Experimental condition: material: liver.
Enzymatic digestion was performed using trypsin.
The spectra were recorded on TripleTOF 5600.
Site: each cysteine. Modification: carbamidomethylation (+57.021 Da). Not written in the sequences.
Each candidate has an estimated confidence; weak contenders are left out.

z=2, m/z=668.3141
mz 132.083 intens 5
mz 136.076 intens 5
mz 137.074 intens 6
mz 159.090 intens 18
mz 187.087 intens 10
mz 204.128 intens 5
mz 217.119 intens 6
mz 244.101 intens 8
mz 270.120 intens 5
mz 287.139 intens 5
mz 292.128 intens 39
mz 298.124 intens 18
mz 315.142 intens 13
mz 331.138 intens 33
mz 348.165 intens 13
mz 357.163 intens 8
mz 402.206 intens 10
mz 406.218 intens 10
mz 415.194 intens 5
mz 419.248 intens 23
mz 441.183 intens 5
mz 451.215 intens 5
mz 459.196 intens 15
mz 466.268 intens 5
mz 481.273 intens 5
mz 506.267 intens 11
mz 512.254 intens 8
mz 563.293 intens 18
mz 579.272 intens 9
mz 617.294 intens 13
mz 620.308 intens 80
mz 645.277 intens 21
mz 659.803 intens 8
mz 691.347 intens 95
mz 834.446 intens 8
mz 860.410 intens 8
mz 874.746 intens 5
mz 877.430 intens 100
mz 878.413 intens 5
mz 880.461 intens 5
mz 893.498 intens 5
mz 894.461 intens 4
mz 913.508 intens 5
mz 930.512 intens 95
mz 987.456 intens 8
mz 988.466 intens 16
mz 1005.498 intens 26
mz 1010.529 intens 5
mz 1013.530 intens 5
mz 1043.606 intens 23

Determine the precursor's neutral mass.
With 1.00728 as the proton mass, (m/z − 1.00728) × 2 = 1334.614 Da.

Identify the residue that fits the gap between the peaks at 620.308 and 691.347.
The gap comes to 71.039. The residue that fits is alanine (A), residue mass 71.037.

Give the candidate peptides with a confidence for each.
SGWQWAGGSPFR
Estimated probability: 0.99

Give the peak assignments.
159.090 → immonium W
315.142 → WQ internal
331.138 → b3
402.206 → y3-NH3
419.248 → y3
441.183 → b4-H2O
459.196 → b4
506.267 → y4
563.293 → y5
620.308 → y6
645.277 → b5
659.803 → p-NH3++
691.347 → y7
860.410 → y8-NH3
877.430 → y8
988.466 → y9-NH3
1005.498 → y9

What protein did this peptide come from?
Macrophage mannose receptor 1 (Mrc1, Q61830), residues 288 to 299.

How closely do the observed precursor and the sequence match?
Error -1.5 ppm vs. calculated m/z 668.3151.

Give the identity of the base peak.
The peak at m/z 877.430 is the ion y8, which here means the last 8 residues (WAGGSPFR), charge 1+.

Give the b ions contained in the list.
b3, b4 and b5.